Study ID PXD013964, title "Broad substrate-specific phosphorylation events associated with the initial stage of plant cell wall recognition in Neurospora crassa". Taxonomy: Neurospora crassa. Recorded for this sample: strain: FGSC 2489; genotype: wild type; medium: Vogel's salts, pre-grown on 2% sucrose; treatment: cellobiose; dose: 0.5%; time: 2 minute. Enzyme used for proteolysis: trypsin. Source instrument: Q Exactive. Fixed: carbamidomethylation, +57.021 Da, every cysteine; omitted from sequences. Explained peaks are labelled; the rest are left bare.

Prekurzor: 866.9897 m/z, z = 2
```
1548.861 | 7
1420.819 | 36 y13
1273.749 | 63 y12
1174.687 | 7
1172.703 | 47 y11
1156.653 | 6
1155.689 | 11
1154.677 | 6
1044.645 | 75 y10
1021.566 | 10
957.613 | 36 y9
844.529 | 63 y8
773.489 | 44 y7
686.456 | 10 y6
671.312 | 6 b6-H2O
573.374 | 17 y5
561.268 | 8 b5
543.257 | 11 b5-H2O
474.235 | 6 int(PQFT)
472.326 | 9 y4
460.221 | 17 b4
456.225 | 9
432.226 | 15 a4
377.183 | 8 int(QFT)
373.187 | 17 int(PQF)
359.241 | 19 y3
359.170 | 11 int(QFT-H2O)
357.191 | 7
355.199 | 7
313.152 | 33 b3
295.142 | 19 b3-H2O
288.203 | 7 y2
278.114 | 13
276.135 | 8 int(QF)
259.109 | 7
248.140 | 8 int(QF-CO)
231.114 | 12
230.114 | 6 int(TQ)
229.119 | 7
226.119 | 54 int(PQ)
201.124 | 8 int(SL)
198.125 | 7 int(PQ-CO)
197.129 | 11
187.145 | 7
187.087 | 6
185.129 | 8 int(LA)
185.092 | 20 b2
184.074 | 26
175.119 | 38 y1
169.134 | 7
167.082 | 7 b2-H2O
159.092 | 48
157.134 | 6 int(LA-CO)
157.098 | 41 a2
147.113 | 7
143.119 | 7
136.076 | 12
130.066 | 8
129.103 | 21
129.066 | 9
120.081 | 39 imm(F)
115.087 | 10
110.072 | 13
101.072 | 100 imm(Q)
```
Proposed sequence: SPQFTQSLASLTIALR
Chance of being right: 0.90
Competing matches: -
Modifications: none
Chemical formula: C77H129N21O24
Monoisotopic mass: 1731.9519 Da
Mass error: +7.4 ppm
Matched intensity: 76%
Backbone bonds with an ion: 14 of 15
Protein: Pru domain-containing protein (NCU02634, V5IQU7)
Taxon: Neurospora crassa
Measured neutral mass: 1731.965 Da
Stretches of unproven order: S1-P2